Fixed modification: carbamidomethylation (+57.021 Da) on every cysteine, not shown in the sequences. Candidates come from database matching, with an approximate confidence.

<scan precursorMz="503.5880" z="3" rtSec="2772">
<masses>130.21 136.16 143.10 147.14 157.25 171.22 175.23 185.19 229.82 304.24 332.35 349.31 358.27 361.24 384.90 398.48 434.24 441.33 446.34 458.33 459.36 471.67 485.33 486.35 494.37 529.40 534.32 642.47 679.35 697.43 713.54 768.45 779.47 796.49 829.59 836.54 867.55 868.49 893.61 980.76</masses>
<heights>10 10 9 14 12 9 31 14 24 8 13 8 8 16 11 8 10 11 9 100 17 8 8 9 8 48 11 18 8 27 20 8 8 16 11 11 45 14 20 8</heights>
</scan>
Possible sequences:
- PSHPDYVALAPADR (99%)
Theoretical neutral mass: 1507.7419 Da
Share of listed intensity explained: 75%
Bond coverage: 10 of 13
Source protein: Exopolyphosphatase (DR_A0185, Q9RYW9)
Observed mass: 1507.742 Da
Order taken from the database: H3-D5, A12-D13
Marked peaks:
175.23: y(1)+ +R
361.24: y(3)+ +AD
458.33: y(4)+ +P
229.82: y(4)++
529.40: y(5)+ +A
642.47: y(6)+ +L
713.54: y(7)+ +A
471.67: y(13)+++
185.19: b(2)+ +PS
534.32: b(5)+ +HPD
697.43: b(6)+ +Y
349.31: b(6)++
796.49: b(7)+ +V
867.55: b(8)+ +A
434.24: b(8)++
980.76: b(9)+ +L
441.33: y(4)-NH3+
304.24: b(3)-H2O+
679.35: b(6)-H2O+
768.45: a(7)+
157.25: a(2)+ or y(1)-H2O+
136.16: imm. Y
459.36: y(4)+ 13C
868.49: b(8)+ 13C

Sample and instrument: The peptides result from digestion with trypsin. Precursors were fragmented using HCD. Low-resolution MS/MS; allow 0.5 m/z on fragment masses.